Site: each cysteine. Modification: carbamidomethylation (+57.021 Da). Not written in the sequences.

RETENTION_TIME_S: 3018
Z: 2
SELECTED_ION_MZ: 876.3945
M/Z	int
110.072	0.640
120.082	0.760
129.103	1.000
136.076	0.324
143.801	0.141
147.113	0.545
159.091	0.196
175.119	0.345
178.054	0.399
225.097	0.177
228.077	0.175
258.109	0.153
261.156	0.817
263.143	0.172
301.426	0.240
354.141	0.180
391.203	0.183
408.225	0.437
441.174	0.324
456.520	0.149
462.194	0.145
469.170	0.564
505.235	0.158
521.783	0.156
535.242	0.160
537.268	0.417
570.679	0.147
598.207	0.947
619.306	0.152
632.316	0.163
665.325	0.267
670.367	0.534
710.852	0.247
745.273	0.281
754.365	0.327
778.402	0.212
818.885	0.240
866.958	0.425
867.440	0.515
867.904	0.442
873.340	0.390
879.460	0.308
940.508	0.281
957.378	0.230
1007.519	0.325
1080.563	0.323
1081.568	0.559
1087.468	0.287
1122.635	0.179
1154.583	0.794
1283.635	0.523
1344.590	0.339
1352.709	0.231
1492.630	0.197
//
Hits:
1. DESHEFQTLQEFNK | confident
Chemical formula: C76H110N20O28; Calculated mass: 1750.7798 Da; Precursor mass error: -3.1 ppm; Matched intensity: 63%; Bond coverage: 13 of 13; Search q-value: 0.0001; Organism: Danio rerio; Neutral mass: 1750.774 Da
Marked peaks: 129.103 y1-H2O, 598.207 b5, 261.156 y2, 1154.583 y9, 120.082 imm. F, 110.072 imm. H, 469.170 b4, 147.113 y1, 1283.635 y10, 408.225 y3, 537.268 y4, 873.340 b7, 1344.590 b11, 754.365 y12++, 1007.519 y8, 441.174 a4, 879.460 y7, 1087.468 b9, 745.273 b6, 665.325 y5, 710.852 y11++, 818.885 y13++, 778.402 y6, 391.203 y3-NH3, 354.141 int. ESH, 225.097 int. SH, 535.242 b9-H2O++, 258.109 int. QE

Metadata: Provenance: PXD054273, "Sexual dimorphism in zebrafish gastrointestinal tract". Sample origin: Danio rerio. Recorded for this sample: material: gastrointestinal tract. Enzymatic digestion was performed using trypsin. Fragmentation by HCD; spectra measured on Q Exactive HF.